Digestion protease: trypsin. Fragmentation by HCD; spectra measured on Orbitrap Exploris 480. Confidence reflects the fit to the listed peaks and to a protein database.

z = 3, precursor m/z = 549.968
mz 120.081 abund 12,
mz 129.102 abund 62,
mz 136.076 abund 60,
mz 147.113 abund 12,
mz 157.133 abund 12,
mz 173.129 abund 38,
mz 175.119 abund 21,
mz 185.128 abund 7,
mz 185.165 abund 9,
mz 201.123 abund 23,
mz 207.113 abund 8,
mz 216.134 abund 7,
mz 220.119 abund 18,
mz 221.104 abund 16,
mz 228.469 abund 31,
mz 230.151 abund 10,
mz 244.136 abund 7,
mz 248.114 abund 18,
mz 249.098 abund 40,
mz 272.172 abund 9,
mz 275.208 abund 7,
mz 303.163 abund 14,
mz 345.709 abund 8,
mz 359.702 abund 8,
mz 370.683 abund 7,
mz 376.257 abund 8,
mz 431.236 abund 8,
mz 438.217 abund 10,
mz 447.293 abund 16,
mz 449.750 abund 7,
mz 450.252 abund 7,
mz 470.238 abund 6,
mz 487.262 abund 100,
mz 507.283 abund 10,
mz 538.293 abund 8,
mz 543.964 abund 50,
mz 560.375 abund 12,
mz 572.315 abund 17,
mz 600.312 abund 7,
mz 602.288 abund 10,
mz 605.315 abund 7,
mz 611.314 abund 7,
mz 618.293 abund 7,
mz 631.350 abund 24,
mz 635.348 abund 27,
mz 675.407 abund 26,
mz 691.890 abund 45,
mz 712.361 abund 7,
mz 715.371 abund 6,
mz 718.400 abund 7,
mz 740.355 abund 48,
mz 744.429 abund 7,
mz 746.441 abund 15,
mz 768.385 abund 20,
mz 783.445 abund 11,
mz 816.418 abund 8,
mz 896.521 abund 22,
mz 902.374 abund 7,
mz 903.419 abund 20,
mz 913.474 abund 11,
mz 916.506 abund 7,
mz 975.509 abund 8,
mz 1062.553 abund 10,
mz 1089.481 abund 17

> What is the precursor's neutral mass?
From (m/z − 1.00728) × 3 we get 1646.882 Da.

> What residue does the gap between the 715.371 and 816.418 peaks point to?
The gap equals 101.047 and corresponds to threonine (T), which has a residue mass of 101.048.

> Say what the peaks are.
175.119 y1; 487.262 y4; 244.136 y4^2; 602.288 y5; 715.371 y6; 816.418 y7; 913.474 y8; 635.348 y11^2; 691.890 y12^2; 507.283 y13^3; 470.238 y4-NH3; 248.114 b2-H2O; 249.098 b2-NH3; 605.315 b5-NH3; 303.163 b5-NH3^2; 718.400 b6-NH3; 359.702 b6-NH3^2; 916.506 b8-NH3; 572.315 b10-H2O^2; 543.964 parent-H2O^3

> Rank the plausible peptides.
QHLSRLPTIDPNTR - 99%